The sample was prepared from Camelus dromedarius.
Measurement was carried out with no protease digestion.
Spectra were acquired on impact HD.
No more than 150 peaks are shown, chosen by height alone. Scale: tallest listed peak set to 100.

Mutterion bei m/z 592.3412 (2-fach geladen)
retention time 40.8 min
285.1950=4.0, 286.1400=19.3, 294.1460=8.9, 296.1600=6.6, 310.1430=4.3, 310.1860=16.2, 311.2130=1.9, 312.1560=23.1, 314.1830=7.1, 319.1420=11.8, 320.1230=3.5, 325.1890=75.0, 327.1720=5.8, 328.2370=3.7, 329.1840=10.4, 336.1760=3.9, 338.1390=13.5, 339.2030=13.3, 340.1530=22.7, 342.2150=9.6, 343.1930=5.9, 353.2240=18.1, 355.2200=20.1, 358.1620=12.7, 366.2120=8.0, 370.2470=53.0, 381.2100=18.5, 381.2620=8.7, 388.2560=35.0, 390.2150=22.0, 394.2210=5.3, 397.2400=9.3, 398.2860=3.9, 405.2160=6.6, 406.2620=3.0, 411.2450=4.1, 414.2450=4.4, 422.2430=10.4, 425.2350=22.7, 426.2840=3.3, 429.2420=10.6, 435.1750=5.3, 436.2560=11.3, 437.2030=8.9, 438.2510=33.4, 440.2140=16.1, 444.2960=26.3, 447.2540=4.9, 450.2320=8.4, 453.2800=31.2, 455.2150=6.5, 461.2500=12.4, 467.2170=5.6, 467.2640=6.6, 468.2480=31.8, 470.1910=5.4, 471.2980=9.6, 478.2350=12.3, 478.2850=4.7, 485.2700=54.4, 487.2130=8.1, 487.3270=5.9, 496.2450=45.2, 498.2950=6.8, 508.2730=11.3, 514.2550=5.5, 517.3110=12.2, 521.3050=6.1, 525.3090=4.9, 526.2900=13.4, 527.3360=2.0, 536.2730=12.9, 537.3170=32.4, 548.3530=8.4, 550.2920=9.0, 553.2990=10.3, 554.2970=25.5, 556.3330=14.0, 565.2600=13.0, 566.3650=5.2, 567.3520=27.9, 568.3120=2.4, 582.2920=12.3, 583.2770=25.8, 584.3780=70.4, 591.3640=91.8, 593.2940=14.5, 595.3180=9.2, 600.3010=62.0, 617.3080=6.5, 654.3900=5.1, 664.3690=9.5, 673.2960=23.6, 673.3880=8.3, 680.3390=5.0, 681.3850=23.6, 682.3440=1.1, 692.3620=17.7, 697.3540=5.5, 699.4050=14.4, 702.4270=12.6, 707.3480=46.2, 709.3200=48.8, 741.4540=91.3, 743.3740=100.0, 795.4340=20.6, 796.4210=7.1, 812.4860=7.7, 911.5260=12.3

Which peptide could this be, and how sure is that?
NKELDPVQKL (prob. 0.98)

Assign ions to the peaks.
y3 388.2560
y4 487.3270
y5 584.3780
y6 699.4050
y7 812.4860
b4 485.2700
b5 600.3010
b6 697.3540
b7 796.4210
y3-H2O 370.2470
y5-NH3 567.3520
b4-H2O 467.2640
b4-NH3 468.2480
b5-H2O 582.2920
b5-NH3 583.2770
int DPV 312.1560
int PVQ 325.1890
int ELD-H2O 340.1530
int ELD 358.1620
int DPVQ 440.2140
int PVQK 453.2800
int ELDP 455.2150

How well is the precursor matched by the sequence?
With a calculated m/z of 592.3377, the error comes to +5.9 ppm.